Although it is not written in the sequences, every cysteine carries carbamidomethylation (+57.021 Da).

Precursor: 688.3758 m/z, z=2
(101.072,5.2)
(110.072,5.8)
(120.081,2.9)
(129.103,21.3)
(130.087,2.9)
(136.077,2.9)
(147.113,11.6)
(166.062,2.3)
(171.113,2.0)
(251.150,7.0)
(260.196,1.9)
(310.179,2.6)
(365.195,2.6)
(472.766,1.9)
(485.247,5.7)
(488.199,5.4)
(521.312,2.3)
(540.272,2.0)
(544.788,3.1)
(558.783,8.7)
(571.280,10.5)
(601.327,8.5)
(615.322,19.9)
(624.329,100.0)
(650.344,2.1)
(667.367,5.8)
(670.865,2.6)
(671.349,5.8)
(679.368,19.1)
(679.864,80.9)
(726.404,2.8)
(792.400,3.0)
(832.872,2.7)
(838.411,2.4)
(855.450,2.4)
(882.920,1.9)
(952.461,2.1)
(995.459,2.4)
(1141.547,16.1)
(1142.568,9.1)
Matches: {"NRARVEENFLK": 0.99}
Formula: C59H98N20O18 | Calculated mass: 1374.7368 Da | Matched intensity: 48% | Species: Mus musculus | Precursor neutral mass: 1374.737 Da
Annotated peaks:
(101.072,5.2) "none"
(110.072,5.8) "none"
(120.081,2.9) "F immonium"
(129.103,21.3) "y1-H2O"
(130.087,2.9) "y1-NH3"
(136.077,2.9) "none"
(147.113,11.6) "y1"
(166.062,2.3) "none"
(171.113,2.0) "none"
(251.150,7.0) "none"
(260.196,1.9) "y2"
(310.179,2.6) "none"
(365.195,2.6) "none"
(472.766,1.9) "none"
(485.247,5.7) "b8^2"
(488.199,5.4) "none"
(521.312,2.3) "y4"
(540.272,2.0) "none"
(544.788,3.1) "y9-NH3^2"
(558.783,8.7) "b9^2"
(571.280,10.5) "none"
(601.327,8.5) "none"
(615.322,19.9) "b10^2"
(624.329,100.0) "none"
(650.344,2.1) "y5"
(667.367,5.8) "none"
(670.865,2.6) "none"
(671.349,5.8) "none"
(679.368,19.1) "precursor-H2O^2"
(679.864,80.9) "precursor-NH3^2"
(726.404,2.8) "b6"
(792.400,3.0) "none"
(832.872,2.7) "none"
(838.411,2.4) "b7-NH3"
(855.450,2.4) "b7"
(882.920,1.9) "none"
(952.461,2.1) "b8-NH3"
(995.459,2.4) "none"
(1141.547,16.1) "none"
(1142.568,9.1) "none"

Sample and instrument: The sample originates from Mus musculus. The sample: material: primary hepatocytes; genotype: liver-specific Cluh knockout. Digestion protease: trypsin. Spectra from Q Exactive, fragmentation method HCD.